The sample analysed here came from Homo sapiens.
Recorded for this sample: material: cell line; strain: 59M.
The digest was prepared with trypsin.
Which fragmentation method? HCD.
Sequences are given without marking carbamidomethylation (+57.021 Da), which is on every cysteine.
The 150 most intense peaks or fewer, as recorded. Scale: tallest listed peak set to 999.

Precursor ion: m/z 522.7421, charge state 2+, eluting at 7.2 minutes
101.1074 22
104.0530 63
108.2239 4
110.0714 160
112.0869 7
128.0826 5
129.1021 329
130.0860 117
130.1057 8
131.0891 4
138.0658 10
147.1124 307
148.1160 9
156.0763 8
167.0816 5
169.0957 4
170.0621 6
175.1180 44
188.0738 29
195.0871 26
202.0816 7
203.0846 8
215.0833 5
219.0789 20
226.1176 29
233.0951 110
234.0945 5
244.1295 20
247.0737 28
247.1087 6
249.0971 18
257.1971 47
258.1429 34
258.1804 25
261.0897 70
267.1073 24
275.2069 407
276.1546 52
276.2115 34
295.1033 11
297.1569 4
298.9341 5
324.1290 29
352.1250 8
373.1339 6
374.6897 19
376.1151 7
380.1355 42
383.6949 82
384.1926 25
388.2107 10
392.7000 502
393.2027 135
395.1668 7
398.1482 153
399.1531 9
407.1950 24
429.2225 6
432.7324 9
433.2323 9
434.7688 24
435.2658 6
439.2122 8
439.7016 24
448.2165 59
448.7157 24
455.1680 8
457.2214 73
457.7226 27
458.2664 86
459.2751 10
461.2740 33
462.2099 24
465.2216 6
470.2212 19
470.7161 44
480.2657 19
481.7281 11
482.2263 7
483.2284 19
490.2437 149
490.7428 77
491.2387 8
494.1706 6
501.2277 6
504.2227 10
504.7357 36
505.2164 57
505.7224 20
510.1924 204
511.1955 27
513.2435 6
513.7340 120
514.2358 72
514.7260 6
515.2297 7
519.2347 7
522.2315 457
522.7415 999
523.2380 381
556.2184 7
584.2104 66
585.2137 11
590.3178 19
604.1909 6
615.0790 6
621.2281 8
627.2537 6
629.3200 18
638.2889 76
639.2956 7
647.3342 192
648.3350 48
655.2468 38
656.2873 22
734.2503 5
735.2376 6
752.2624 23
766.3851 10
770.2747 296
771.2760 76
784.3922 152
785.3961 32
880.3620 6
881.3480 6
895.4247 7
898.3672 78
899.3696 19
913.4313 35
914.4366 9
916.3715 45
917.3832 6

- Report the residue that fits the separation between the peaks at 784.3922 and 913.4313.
  Observed 129.0391, residue mass 129.0426, matched to glutamate (E).

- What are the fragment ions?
  y1 +K 147.1124 | y2 +K 275.2069 | y4 +AD 461.2740 | y5 +E 590.3178 | y6 +G 647.3342 | y7 +H 784.3922 | y7^2 392.7000 | y8 +E 913.4313 | y8^2 457.2214 | b2 +ME 261.0897 | b3 +H 398.1482 | b4 +G 455.1680 | b5 +E 584.2104 | b6 +A 655.2468 | b7 +D 770.2747 | b8 +K 898.3672 | y1-H2O 129.1021 | y1-NH3 130.0860 | y2-H2O 257.1971 | y2-NH3 258.1804 | y6-H2O 629.3200 | y7-H2O 766.3851 | y7-H2O^2 383.6949 | y8-H2O 895.4247 | y8-H2O^2 448.2165 | b3-H2O 380.1355 | b7-H2O 752.2624 | b8-H2O 880.3620 | b8-NH3 881.3480 | a2 233.0951 | a5 556.2184 | a6 627.2537 | precursor-H2O^2 513.7340 | precursor^2 522.7415 | internal HG 195.0871 | internal DK 244.1295 | internal EH-H2O 249.0971 | internal EH 267.1073 | internal EHG 324.1290 | internal GEAD 373.1339 | internal HGEA 395.1668 | imm. K 101.1074 | imm. M 104.0530 | imm. H 110.0714 | y1-H2O 13C 130.1057 | y1-NH3 13C 131.0891 | y1 13C 148.1160 | y2 13C 276.2115 | y7-H2O^2 13C 384.1926 | y7^2 13C 393.2027 | b3 13C 399.1531 | y8-H2O^2 13C 448.7157 | y8^2 13C 457.7226 | precursor-H2O^2 13C 514.2358 | precursor^2 13C 523.2380 | b5 13C 585.2137 | y6 13C 648.3350 | b7 13C 771.2760 | y7 13C 785.3961 | b8 13C 899.3696 | y8 13C 914.4366

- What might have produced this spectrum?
  MEHGEADKK
Confidence: 99%

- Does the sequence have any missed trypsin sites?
  1 left uncut: after K8.

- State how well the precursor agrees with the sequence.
  m/z (calc) = 522.7426; error = -0.9 ppm.